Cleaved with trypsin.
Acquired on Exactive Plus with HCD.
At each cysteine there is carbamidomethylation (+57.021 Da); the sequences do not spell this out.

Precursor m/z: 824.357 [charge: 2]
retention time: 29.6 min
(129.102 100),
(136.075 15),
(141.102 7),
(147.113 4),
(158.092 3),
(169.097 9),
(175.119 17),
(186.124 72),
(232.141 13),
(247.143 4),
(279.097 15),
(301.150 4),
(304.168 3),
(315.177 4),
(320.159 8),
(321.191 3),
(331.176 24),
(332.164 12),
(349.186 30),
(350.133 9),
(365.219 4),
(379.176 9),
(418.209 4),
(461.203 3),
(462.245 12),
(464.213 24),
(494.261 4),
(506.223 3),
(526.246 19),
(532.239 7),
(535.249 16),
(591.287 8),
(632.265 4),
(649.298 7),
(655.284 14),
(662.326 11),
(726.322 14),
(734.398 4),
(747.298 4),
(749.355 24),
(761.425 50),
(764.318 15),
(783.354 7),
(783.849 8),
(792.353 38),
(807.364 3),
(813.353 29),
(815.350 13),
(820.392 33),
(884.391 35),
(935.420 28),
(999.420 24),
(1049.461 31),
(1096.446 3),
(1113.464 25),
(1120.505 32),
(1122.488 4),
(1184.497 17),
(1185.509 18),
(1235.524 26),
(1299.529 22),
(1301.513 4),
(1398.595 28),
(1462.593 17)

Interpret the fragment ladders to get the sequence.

The precursor has m/z 824.357 and charge 2+, which gives a neutral mass of 1646.699 Da.

y ions, from the C-terminus, starting at water plus a proton (19.018):
y1 175.119: +156.101 = R
y2 232.141: +57.022 = G
y3 379.176: +147.035 = M(+15.99)
y4 526.246: +147.070 = F
y5 655.284: +129.038 = E
y6 726.322: +71.038 = A
y7 813.353: +87.031 = S
y8 884.391: +71.038 = A
y9 999.420: +115.029 = D
y10 1113.464: +114.044 = N
y11 1184.497: +71.033 = A
y12 1299.529: +115.032 = D
y13 1462.593: +163.064 = Y
MH+ exceeds the last y ion by 185.11, corresponding to possibly G + K (order not shown)

b ladder, read from the N-terminal end, beginning with a proton (1.007):
b2 186.124: +185.117 = possibly G + K (order not shown)
b3 349.186: +163.062 = Y
b4 464.213: +115.027 = D
b5 535.249: +71.036 = A
b6 649.298: +114.049 = N
b7 764.318: +115.020 = D

That gives <185.117>YDANDASAEFM(ox)GR; these steps do not settle the rest.

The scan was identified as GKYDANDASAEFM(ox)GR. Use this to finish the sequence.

Gap 185.117 -> GK (185.116)
Its calculated mass is 1646.699 Da, and the precursor gives 1646.699.

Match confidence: 0.99
Matched peaks:
136.08 → imm. Y
158.09 → y1-NH3
169.10 → b2-NH3
175.12 → y1
186.12 → b2
232.14 → y2
279.10 → internal YD
315.18 → y3-CH4SO
321.19 → a3
331.18 → b3-H2O
332.16 → b3-NH3
349.19 → b3
350.13 → internal YDA
379.18 → y3
462.25 → y4-CH4SO
464.21 → b4
526.25 → y4
535.25 → b5
591.29 → y5-CH4SO
632.27 → b6-NH3
649.30 → b6
655.28 → y5
662.33 → y6-CH4SO
726.32 → y6
747.30 → b7-NH3
749.36 → y7-CH4SO
764.32 → b7
792.35 → p-CH4SO^2
813.35 → y7
815.35 → p-H2O^2
820.39 → y8-CH4SO
884.39 → y8
935.42 → y9-CH4SO
999.42 → y9
1049.46 → y10-CH4SO
1096.45 → y10-NH3
1113.46 → y10
1120.51 → y11-CH4SO
1184.50 → y11
1185.51 → y11 M+1
1235.52 → y12-CH4SO
1299.53 → y12
1398.60 → y13-CH4SO
1462.59 → y13